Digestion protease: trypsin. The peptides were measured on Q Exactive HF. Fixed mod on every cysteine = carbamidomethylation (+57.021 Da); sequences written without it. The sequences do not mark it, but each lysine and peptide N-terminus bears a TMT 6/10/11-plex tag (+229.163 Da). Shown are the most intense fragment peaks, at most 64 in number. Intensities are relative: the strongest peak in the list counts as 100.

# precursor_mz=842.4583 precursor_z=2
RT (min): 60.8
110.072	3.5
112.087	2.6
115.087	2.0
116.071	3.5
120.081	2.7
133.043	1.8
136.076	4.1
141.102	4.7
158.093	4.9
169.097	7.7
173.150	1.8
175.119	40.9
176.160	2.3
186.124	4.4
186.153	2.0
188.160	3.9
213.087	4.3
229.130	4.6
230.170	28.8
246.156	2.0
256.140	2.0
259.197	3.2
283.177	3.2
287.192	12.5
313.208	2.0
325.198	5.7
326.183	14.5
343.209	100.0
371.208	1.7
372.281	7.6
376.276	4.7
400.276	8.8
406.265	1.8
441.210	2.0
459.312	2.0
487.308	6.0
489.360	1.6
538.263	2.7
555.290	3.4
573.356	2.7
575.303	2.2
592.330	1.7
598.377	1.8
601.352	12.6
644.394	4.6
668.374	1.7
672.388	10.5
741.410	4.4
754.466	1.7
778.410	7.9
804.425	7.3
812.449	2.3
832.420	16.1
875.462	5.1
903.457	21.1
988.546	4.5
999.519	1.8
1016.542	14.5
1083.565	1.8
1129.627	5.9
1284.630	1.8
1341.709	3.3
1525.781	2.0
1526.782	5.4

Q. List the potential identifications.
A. GLSNACALLPDPAR (0.99)

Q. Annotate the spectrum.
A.
  175.119 y1
  246.156 y2
  343.209 y3
  555.290 y5
  668.374 y6
  1083.565 y10
  1284.630 y12
  287.192 b1
  400.276 b2
  487.308 b3
  601.352 b4
  672.388 b5
  832.420 b6
  903.457 b7
  1016.542 b8
  1129.627 b9
  1341.709 b11
  158.093 y1-NH3
  229.130 y2-NH3
  325.198 y3-H2O
  326.183 y3-NH3
  441.210 y4-NH3
  538.263 y5-NH3
  999.519 b8-NH3
  259.197 a1
  372.281 a2
  459.312 a3
  573.356 a4
  644.394 a5
  804.425 a6
  875.462 a7
  988.546 a8
  141.102 internal-PA-CO
  169.097 internal-PA
  213.087 internal-PD
  112.087 Imm-R-NH3
  133.043 Imm-C(cam)
  230.170 cleaved tag

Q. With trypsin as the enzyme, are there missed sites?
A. No, none.

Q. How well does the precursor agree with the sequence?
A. The theoretical m/z is 842.4561, which gives an error of +2.6 ppm.